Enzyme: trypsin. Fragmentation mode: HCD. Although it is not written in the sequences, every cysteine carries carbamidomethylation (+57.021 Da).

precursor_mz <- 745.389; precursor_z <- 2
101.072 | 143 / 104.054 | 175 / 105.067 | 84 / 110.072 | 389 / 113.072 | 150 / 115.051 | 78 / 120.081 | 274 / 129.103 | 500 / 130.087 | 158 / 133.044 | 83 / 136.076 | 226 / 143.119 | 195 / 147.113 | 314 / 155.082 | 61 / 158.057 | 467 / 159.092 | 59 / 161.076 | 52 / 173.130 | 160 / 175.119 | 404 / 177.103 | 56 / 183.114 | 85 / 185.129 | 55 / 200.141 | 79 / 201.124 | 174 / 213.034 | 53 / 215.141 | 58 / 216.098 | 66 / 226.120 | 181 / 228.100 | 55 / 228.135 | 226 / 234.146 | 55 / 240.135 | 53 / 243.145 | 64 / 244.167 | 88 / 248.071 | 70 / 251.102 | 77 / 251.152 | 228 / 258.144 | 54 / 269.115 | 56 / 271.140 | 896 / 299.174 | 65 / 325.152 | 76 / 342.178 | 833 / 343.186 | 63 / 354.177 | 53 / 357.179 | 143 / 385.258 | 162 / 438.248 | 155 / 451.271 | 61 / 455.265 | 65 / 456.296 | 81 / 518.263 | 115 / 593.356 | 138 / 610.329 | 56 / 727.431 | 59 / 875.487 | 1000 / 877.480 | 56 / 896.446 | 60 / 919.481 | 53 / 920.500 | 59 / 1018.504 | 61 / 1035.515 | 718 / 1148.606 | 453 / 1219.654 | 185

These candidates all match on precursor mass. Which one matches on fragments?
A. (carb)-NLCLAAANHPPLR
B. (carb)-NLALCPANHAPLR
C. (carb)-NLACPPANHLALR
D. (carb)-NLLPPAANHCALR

(B)

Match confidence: 99%
Peaks accounted for: 175.119 y1, 385.258 y3, 456.296 y4, 593.356 y5, 875.487 y8, 438.248 y8++, 1035.515 y9, 518.263 y9++, 1148.606 y10, 1219.654 y11, 610.329 y11++, 158.057 b1, 271.140 b2, 342.178 b3, 455.265 b4, 1018.504 y9-NH3, 325.152 b3-NH3, 243.145 a2, 185.129 int LA, 110.072 H immonium, 133.044 C(cam) immonium